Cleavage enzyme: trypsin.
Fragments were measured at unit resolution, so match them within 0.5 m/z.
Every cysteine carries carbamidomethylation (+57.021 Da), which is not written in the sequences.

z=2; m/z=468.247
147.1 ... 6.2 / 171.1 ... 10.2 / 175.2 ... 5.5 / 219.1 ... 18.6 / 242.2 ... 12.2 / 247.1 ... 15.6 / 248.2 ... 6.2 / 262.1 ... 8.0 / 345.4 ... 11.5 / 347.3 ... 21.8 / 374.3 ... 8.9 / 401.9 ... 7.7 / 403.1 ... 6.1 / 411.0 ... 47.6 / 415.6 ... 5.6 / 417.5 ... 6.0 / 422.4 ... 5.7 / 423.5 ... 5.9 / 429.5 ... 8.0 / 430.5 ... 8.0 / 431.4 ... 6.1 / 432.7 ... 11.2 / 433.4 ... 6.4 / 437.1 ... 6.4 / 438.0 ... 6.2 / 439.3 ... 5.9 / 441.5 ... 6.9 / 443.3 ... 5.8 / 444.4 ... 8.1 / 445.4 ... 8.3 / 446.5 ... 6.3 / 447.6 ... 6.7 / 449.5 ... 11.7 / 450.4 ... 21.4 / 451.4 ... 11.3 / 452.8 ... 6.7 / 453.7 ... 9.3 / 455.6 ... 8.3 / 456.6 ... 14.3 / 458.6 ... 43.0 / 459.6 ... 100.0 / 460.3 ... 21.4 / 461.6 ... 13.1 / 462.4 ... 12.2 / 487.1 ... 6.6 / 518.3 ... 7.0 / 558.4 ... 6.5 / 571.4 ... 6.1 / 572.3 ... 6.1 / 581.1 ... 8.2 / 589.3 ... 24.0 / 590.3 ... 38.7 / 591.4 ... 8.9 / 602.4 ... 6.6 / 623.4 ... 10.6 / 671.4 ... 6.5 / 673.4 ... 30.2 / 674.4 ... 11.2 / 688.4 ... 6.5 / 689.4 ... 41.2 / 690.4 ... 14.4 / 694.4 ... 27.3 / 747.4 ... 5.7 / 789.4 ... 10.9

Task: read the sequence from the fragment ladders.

The neutral mass calculated from the precursor m/z 468.247 and charge 2+ is 934.479 Da.

Take water plus a proton (19.018) as the start and read the y series from the C-terminus:
y1 147.1: +128.1 = K/Q
y2 248.2: +101.1 = T
y3 347.3: +99.1 = V
y4 462.4: +115.1 = D
y5 590.3: +127.9 = K/Q
y6 689.4: +99.1 = V
Remainder from the last y ion to MH+: 246.1 = a gap, perhaps D + M, or F + V, or M(+15.99) + V

b ladder, read from the N-terminal end, beginning with a proton (1.007):
b2 247.1: +246.1 = a gap, perhaps D + M, or F + V, or M(+15.99) + V
b? 589.3: +342.2 = a gap, perhaps R + W
b? 688.4: +99.1 = V
b? 789.4: +101.0 = T
Beyond the last b ion, up to the whole peptide (MH+, less water): 128.1 = K/Q

Reading, N- to C-terminus: <gap 246.1>V(K/Q)DVT(K/Q) (unresolved stretches are given as masses).

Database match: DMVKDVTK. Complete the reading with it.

246.1 = DM (calculated 246.067)
The whole peptide comes to 934.479 Da, against 934.479 measured.

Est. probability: 99%
Peaks accounted for:
- 147.1: y1
- 219.1: a2
- 247.1: b2
- 248.2: y2
- 345.4: y6 2+
- 347.3: y3
- 411.0: y7 2+
- 459.6: parent-H2O 2+
- 462.4: y4
- 589.3: b5
- 590.3: y5
- 591.4: y5 M+1
- 688.4: b6
- 689.4: y6
- 690.4: y6 M+1
- 789.4: b7